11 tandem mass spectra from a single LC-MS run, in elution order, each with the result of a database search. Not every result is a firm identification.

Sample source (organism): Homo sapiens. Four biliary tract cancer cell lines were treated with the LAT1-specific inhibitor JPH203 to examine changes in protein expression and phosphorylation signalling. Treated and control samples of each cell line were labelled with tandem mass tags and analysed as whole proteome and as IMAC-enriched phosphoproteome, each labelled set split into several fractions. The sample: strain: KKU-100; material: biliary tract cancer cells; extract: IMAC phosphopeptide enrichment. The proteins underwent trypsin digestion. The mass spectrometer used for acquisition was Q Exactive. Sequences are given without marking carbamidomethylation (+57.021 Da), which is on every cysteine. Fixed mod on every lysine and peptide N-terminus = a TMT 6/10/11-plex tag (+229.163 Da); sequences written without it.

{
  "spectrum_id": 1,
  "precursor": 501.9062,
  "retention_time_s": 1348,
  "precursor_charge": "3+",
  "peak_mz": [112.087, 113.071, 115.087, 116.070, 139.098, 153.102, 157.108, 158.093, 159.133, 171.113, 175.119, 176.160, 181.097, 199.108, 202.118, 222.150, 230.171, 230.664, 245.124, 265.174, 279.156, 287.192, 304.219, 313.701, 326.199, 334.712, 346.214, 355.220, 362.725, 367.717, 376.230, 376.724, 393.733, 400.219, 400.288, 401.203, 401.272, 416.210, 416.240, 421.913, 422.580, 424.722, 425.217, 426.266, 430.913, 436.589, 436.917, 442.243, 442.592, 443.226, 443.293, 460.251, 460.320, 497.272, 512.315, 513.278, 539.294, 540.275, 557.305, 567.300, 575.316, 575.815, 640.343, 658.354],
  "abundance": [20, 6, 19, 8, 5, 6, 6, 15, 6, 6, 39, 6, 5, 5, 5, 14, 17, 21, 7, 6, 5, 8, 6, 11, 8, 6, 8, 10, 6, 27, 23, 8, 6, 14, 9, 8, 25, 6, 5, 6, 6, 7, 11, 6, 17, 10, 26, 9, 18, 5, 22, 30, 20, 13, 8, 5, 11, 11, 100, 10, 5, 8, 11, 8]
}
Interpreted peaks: 175.12 y(1), 460.25 y(4), 557.31 y(5), 279.16 y(5)++, 287.19 b(1), 443.29 b(2), 222.15 b(2)++, 157.11 y(1)-H2O, 158.09 y(1)-NH3, 245.12 y(2)-NH3, 442.24 y(4)-H2O, 443.23 y(4)-NH3, 539.29 y(5)-H2O, 540.28 y(5)-NH3, 640.34 y(6)-H3PO4, 426.27 b(2)-NH3, 512.32 b(3)-H3PO4, 334.71 b(4)-H3PO4++, 425.22 b(5)-H3PO4++, 112.09 immonium R-NH3, 230.17 whole tag
Peptide call: GRS[Phospho]RT[Phospho]PPTSR
Reliability: 0.99
Could also be: none
Organism: Homo sapiens
Neutral mass: 1502.697 Da

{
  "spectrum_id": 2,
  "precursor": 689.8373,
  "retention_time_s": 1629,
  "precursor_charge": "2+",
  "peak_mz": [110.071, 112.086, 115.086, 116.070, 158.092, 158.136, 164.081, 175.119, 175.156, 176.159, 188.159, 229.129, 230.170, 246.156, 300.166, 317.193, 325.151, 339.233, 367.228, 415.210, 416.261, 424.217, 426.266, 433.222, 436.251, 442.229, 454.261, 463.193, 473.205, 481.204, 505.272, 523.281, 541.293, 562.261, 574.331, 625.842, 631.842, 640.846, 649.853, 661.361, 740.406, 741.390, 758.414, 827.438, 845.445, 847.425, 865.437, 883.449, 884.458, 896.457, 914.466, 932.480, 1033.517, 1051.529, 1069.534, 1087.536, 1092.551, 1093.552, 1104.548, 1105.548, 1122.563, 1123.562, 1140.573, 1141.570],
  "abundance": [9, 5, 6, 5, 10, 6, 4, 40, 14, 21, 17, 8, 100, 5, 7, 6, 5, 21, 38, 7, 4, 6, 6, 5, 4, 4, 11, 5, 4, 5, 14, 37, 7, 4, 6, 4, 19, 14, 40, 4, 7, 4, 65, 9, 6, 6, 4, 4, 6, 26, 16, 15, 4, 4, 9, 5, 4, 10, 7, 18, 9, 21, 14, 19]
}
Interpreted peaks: 175.12 y(1), 246.16 y(2), 317.19 y(3), 416.26 y(4), 574.33 y(6), 661.36 y(7), 758.41 y(8), 367.23 b(1), 454.26 b(2), 158.09 y(1)-NH3, 229.13 y(2)-NH3, 300.17 y(3)-NH3, 740.41 y(8)-H2O, 741.39 y(8)-NH3, 827.44 y(9)-H3PO4, 914.47 y(10)-H3PO4, 436.25 b(2)-H2O, 523.28 b(3)-H3PO4, 865.44 b(7)-H3PO4, 433.22 b(7)-H3PO4++, 473.21 b(7)-H2O++, 339.23 a(1), 426.27 a(2), 640.85 precursor-H3PO4++, 442.23 int(PSGTV), 110.07 immonium H, 112.09 immonium R-NH3, 230.17 whole tag
Peptide call: HSS[Phospho]PSGTVAAR
Reliability: 0.98
Could also be: none
Organism: Homo sapiens
Neutral mass: 1377.660 Da

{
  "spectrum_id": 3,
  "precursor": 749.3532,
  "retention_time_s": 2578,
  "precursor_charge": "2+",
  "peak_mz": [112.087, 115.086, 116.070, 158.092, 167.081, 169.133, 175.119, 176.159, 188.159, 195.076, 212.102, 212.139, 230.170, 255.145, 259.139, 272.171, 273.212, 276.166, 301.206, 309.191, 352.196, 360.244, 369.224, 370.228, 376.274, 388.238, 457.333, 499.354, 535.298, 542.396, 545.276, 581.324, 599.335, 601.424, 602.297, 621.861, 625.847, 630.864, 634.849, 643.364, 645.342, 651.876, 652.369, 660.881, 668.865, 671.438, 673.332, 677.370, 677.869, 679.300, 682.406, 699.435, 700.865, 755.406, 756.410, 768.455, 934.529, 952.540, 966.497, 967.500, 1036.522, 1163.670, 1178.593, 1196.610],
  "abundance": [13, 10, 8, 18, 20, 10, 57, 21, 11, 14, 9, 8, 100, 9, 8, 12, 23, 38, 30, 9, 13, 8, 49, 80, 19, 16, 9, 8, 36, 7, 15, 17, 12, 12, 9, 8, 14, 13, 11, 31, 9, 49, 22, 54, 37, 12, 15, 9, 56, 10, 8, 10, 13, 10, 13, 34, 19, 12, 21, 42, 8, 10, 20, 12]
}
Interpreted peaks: 175.12 y(1), 276.17 y(2), 301.21 b(1), 679.30 b(4), 158.09 y(1)-NH3, 259.14 y(2)-NH3, 755.41 y(7)-CH4SO, 966.50 y(9)-CH4SO, 370.23 b(2)-H3PO4, 581.32 b(4)-H3PO4, 273.21 a(1), 112.09 immonium R-NH3, 230.17 whole tag
Peptide call: AS[Phospho]PNPVAM[Oxidation]ETR
Reliability: 0.99
Could also be: none
Organism: Homo sapiens
Neutral mass: 1496.692 Da

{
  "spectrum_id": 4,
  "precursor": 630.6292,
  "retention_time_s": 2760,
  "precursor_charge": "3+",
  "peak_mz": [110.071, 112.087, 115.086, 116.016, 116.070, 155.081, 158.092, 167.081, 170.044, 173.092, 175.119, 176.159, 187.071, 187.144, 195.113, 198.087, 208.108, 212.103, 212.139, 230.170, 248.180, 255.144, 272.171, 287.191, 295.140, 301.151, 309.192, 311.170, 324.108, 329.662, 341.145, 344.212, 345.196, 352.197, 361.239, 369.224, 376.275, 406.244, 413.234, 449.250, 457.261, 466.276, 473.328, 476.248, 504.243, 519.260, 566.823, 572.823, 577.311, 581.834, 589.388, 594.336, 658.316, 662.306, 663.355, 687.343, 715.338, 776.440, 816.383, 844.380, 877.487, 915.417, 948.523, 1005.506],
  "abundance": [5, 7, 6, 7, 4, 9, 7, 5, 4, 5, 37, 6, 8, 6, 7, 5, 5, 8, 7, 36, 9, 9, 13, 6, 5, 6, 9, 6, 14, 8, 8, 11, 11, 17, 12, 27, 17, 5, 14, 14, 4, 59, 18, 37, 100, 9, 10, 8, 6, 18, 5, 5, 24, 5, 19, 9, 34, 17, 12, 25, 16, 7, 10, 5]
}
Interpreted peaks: 175.12 y(1), 272.17 y(2), 369.22 y(3), 466.28 y(4), 594.34 y(5), 287.19 b(1), 344.21 b(2), 504.24 b(3), 658.32 b(5), 715.34 b(6), 844.38 b(7), 915.42 b(8), 158.09 y(1)-NH3, 255.14 y(2)-NH3, 352.20 y(3)-NH3, 449.25 y(4)-NH3, 577.31 y(5)-NH3, 663.36 y(6)-H3PO4, 776.44 y(7)-H3PO4, 877.49 y(8)-H3PO4, 948.52 y(9)-H3PO4, 476.25 a(3), 687.34 a(6), 816.38 a(7), 155.08 int(PG), 173.09 int(AT), 187.07 int(GE), 195.11 int(PP), 212.10 int(PGG), 341.15 int(PGGE), 112.09 immonium R-NH3, 230.17 whole tag
Peptide call: GGCPGGEATLS[Phospho]QPPPR
Reliability: 0.99
Could also be: none
Organism: Homo sapiens
Neutral mass: 1888.866 Da

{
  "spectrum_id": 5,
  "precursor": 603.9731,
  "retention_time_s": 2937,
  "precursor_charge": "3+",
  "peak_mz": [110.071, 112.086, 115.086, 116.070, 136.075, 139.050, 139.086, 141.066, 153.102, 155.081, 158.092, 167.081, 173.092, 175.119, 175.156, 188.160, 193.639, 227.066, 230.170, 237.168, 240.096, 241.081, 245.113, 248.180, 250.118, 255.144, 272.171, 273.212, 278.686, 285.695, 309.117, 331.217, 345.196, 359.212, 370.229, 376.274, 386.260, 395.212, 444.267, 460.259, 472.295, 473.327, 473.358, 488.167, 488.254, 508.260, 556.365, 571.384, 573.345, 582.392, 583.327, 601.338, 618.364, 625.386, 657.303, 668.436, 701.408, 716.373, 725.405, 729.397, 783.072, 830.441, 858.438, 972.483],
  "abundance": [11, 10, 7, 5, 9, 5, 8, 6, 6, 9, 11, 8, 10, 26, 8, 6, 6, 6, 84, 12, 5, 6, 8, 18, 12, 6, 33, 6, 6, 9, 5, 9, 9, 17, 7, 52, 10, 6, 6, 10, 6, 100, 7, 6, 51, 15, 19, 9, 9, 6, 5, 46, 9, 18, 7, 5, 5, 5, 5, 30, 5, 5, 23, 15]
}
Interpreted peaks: 376.27 y(1), 473.33 y(2), 237.17 y(2)++, 359.21 b(1), 488.25 b(2), 601.34 b(3), 729.40 b(4), 858.44 b(5), 972.48 b(6), 556.37 y(3)-H3PO4, 278.69 y(3)-H3PO4++, 583.33 b(3)-H2O, 331.22 a(1), 460.26 a(2), 573.35 a(3), 830.44 a(5), 230.17 whole tag
Peptide call: EELQENPST[Phospho]PK
Reliability: 0.98
Could also be: none
Organism: Homo sapiens
Neutral mass: 1808.897 Da

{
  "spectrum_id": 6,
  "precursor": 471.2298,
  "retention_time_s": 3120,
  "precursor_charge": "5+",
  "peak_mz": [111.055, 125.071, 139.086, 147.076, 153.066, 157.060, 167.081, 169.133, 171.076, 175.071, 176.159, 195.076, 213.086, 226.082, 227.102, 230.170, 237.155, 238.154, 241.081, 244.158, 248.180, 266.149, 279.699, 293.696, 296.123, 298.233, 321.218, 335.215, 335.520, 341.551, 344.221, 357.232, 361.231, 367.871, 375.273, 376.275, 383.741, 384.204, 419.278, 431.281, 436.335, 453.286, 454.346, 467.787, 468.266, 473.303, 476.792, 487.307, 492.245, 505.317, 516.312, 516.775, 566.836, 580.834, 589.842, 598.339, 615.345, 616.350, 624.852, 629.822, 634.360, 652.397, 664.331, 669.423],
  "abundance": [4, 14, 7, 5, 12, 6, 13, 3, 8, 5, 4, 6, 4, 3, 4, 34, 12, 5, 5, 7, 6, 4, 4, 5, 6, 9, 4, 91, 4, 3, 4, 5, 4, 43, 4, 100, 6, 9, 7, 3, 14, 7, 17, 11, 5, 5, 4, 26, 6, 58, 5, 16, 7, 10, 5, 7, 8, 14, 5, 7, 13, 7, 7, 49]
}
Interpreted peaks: 376.28 y(1), 505.32 y(2), 634.36 y(3), 473.30 b(2), 237.16 b(2)++, 293.70 b(3)++, 384.20 b(4)++, 487.31 y(2)-H2O, 244.16 y(2)-H2O++, 616.35 y(3)-H2O, 669.42 b(4)-H3PO4, 335.22 b(4)-H3PO4++, 383.74 b(5)-H3PO4++, 516.78 b(7)-H3PO4++, 629.82 b(9)-H3PO4++, 147.08 int(SS-CO), 157.06 int(SS-H2O), 175.07 int(SS), 227.10 int(PE), 230.17 whole tag
Peptide call: SRLT[Phospho]PVS[Phospho]PESSSTEEK
Reliability: 0.95
Could also be: none
Organism: Homo sapiens
Neutral mass: 2351.113 Da

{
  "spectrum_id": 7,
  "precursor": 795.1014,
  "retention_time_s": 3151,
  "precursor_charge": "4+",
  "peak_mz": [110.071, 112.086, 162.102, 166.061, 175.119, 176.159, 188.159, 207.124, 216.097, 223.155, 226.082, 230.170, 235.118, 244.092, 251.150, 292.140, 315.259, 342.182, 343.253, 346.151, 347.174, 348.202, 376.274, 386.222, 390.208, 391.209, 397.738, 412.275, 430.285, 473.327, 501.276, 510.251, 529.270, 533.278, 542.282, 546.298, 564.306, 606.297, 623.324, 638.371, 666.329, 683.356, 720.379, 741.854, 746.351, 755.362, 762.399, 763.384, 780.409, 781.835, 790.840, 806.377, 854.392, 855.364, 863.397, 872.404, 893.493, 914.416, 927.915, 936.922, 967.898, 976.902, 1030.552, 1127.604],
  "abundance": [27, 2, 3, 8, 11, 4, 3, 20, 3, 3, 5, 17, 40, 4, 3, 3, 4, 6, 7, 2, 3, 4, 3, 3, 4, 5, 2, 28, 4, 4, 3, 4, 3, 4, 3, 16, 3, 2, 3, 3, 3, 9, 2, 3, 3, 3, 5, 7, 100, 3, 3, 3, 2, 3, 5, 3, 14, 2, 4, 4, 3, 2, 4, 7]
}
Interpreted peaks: 175.12 y(1), 390.21 y(3), 546.30 y(5), 683.36 y(6), 342.18 y(6)++, 780.41 y(7), 893.49 y(8), 1030.55 y(9), 1127.60 y(10), 564.31 y(10)++, 343.25 b(1), 510.25 b(2), 529.27 y(5)-NH3, 666.33 y(6)-NH3, 762.40 y(7)-H2O, 763.38 y(7)-NH3, 741.85 y(13)-NH3++, 412.28 b(2)-H3PO4, 638.37 b(4)-H3PO4, 397.74 b(5)-H3PO4++, 542.28 b(8)-H3PO4++, 855.36 b(13)-H3PO4++, 976.90 b(15)-H3PO4++, 315.26 a(1), 790.84 precursor-NH3++++, 207.12 int(PH-CO), 216.10 int(SQ), 223.16 int(HL-CO), 226.08 int(NE-H2O), 235.12 int(PH), 244.09 int(NE), 251.15 int(HL), 292.14 int(PHG), 348.20 int(PHL), 391.21 int(PHGV), 606.30 int(PHGVSQ), 110.07 immonium H, 112.09 immonium R-NH3, 230.17 whole tag
Peptide call: LS[Phospho]PERSSDSES[Phospho]NENEPHLPHGVSQR
Reliability: 0.45
Could also be: LS[Phospho]PERSSDS[Phospho]ESNENEPHLPHGVSQR [0.40]; LS[Phospho]PERSS[Phospho]DSESNENEPHLPHGVSQR [0.05]; LS[Phospho]PERS[Phospho]SDSESNENEPHLPHGVSQR [0.05]
Organism: Homo sapiens
Neutral mass: 3176.376 Da

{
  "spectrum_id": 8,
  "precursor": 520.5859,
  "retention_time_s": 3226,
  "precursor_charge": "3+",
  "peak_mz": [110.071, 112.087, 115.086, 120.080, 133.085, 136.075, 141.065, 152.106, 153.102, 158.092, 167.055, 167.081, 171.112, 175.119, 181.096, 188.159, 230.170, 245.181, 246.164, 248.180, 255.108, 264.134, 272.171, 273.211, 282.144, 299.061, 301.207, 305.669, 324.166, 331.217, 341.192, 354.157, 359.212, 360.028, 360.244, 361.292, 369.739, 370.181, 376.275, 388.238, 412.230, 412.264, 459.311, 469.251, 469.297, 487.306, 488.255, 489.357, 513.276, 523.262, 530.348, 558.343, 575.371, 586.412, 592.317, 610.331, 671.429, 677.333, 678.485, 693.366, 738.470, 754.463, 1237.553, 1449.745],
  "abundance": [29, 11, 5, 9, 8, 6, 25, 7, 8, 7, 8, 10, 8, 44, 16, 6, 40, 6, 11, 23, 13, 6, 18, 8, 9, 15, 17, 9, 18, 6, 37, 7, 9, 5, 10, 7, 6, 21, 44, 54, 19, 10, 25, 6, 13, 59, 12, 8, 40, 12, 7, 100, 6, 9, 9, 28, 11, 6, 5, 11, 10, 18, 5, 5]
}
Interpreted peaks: 175.12 y(1), 301.21 b(1), 388.24 b(2), 487.31 b(3), 558.34 b(4), 671.43 b(5), 158.09 y(1)-NH3, 341.19 y(3)-H3PO4, 412.23 y(4)-H3PO4, 513.28 y(5)-H3PO4, 610.33 y(6)-H3PO4, 305.67 y(6)-H3PO4++, 469.30 b(3)-H2O, 754.46 b(6)-H3PO4, 273.21 a(1), 360.24 a(2), 459.31 a(3), 530.35 a(4), 171.11 int(VA), 112.09 immonium R-NH3, 230.17 whole tag
Peptide call: ASVALT[Phospho]PTAPS[Phospho]R
Reliability: 0.99
Could also be: none
Organism: Homo sapiens
Neutral mass: 1558.736 Da

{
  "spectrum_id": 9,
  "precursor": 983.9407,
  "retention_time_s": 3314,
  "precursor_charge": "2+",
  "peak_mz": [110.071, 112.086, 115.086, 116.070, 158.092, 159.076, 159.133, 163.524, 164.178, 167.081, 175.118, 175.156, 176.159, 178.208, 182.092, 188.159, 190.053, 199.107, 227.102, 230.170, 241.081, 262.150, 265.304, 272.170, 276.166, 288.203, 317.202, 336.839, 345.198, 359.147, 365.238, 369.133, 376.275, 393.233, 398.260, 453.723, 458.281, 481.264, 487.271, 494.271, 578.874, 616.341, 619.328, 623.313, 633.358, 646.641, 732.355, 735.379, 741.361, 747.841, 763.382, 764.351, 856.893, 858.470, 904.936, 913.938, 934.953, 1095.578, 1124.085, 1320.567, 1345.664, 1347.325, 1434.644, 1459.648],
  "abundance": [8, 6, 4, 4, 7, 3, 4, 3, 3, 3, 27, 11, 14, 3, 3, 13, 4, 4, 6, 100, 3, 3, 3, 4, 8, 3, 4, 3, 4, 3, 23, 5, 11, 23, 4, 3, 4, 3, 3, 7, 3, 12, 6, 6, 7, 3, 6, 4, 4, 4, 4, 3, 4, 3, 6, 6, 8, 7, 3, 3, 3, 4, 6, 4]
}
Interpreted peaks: 175.12 y(1), 276.17 y(2), 494.27 y(4), 623.31 y(5), 393.23 b(1), 619.33 b(3), 763.38 b(5), 158.09 y(1)-NH3, 365.24 a(1), 934.95 precursor-H3PO4++, 112.09 immonium R-NH3, 230.17 whole tag
Peptide call: YPEGSS[Phospho]EEREAFTR
Reliability: 0.95
Could also be: YPEGS[Phospho]SEEREAFTR [0.05]
Organism: Homo sapiens
Neutral mass: 1965.867 Da

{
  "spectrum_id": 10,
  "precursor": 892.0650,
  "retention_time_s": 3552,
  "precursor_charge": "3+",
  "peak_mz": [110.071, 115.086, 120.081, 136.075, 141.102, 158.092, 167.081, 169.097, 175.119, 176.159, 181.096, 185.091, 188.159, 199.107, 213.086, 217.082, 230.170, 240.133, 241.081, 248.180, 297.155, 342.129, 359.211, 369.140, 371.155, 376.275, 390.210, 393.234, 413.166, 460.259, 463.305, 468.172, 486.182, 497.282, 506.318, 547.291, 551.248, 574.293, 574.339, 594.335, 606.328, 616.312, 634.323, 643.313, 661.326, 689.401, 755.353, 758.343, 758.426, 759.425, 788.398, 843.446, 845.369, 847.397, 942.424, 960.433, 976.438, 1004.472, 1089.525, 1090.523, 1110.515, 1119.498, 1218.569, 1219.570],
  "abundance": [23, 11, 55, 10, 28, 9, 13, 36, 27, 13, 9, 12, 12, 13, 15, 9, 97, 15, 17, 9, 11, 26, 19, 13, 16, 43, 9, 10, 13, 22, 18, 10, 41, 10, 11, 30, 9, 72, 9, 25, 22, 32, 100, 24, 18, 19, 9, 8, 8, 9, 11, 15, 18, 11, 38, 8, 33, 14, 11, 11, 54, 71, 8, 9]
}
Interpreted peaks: 175.12 y(1), 390.21 y(3), 574.29 y(5), 359.21 b(1), 460.26 b(2), 547.29 b(3), 634.32 b(4), 788.40 b(6), 1004.47 b(8), 1119.50 b(9), 1218.57 b(10), 158.09 y(1)-NH3, 643.31 y(6)-H3PO4, 758.34 y(7)-H3PO4, 845.37 y(8)-H3PO4, 942.42 y(9)-H3PO4, 1110.52 y(11)-H3PO4, 616.31 b(4)-H2O, 606.33 a(4), 141.10 int(PA-CO), 167.08 int(SP-H2O), 169.10 int(PA), 181.10 int(TP-H2O), 185.09 int(SP), 199.11 int(TP), 217.08 int(TD), 371.16 int(PGTD), 486.18 int(PGTDD), 120.08 immonium F, 230.17 whole tag, 1219.57 b(10) isotope
Peptide call: ETSSPGTDDVFTPAPSDS[Phospho]PSSQR
Reliability: 0.85
Could also be: ETSSPGTDDVFTPAPS[Phospho]DSPSSQR [0.15]
Organism: Homo sapiens
Neutral mass: 2673.173 Da

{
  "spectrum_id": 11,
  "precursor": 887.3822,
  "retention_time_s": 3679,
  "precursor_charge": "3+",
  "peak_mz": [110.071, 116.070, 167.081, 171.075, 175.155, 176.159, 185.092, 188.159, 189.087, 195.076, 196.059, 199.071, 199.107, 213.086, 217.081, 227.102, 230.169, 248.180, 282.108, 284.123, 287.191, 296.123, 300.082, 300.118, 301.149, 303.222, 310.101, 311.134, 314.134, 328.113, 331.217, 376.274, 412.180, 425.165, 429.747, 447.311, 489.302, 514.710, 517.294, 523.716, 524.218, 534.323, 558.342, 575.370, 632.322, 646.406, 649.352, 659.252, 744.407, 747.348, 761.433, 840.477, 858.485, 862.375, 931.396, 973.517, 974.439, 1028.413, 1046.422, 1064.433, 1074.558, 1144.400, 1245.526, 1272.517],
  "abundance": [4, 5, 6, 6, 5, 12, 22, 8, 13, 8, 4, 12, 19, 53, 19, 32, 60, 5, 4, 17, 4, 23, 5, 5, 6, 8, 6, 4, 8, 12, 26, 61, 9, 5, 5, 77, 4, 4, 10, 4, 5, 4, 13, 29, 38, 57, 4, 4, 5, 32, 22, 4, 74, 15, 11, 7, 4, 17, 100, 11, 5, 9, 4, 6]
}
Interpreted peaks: 376.27 y(1), 447.31 y(2), 575.37 y(3), 646.41 y(4), 761.43 y(5), 858.49 y(6), 429.75 y(6)++, 973.52 y(7), 1074.56 y(8), 331.22 b(1), 517.29 b(2), 632.32 b(3), 747.35 b(4), 862.38 b(5), 1144.40 b(7), 558.34 y(3)-NH3, 744.41 y(5)-NH3, 840.48 y(6)-H2O, 931.40 b(6)-H3PO4, 1046.42 b(7)-H3PO4, 1272.52 b(9)-H3PO4, 303.22 a(1), 489.30 a(2), 185.09 int(DP-CO), 189.09 int(ES-CO), 199.07 int(ES-H2O), 199.11 int(PE-CO), 213.09 int(DP), 217.08 int(ES), 227.10 int(PE), 284.12 int(PDA), 296.12 int(PES-H2O), 314.13 int(PES), 328.11 int(DPD), 412.18 int(PDAQ), 659.25 int(PESETD), 230.17 whole tag
Peptide call: TWDDDS[Phospho]DPESETDPDAQAK
Reliability: 0.99
Could also be: none
Organism: Homo sapiens
Neutral mass: 2659.125 Da